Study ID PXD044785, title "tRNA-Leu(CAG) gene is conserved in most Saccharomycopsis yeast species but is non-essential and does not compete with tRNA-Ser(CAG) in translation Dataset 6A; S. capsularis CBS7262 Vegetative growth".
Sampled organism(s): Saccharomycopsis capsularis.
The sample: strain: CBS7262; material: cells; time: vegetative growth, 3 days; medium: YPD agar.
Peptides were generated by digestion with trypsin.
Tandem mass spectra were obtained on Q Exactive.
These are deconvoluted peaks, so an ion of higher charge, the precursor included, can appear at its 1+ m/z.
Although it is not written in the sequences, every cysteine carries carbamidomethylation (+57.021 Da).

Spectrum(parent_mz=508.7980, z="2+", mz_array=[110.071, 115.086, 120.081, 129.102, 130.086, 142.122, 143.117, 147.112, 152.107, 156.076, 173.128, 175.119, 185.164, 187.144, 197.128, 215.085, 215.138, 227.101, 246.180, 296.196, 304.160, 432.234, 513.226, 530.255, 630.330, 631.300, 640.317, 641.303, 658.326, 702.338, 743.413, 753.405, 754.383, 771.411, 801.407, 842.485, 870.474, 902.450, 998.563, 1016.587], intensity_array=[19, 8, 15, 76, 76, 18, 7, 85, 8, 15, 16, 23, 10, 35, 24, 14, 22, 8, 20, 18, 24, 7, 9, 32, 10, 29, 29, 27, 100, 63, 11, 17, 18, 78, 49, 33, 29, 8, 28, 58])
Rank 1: QFRPEIVK [95%]
Chemical formula: C47H77N13O12 | Calculated monoisotopic mass: 1015.5815 Da | Backbone bonds with an ion: 4 of 7 | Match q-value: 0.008 | From protein: NADH dehydrogenase [ubiquinone] flavoprotein 1, mitochondrial (DASC09_044290, A0AAV5QQS4) | Residues: 443-450 | Neutral mass: 1015.581 Da
Matched peaks: 658.326 b(5), 147.112 y(1), 771.411 b(6), 129.102 y(1)-H2O, 130.086 y(1)-NH3, 1016.587 precursor, 842.485 a(7), 640.317 b(5)-H2O, 870.474 b(7), 641.303 b(5)-NH3, 246.180 y(2), 754.383 b(6)-NH3, 753.405 b(6)-H2O, 120.081 F immonium, 743.413 a(6), 630.330 a(5), 227.101 PE internal, 432.234 b(3)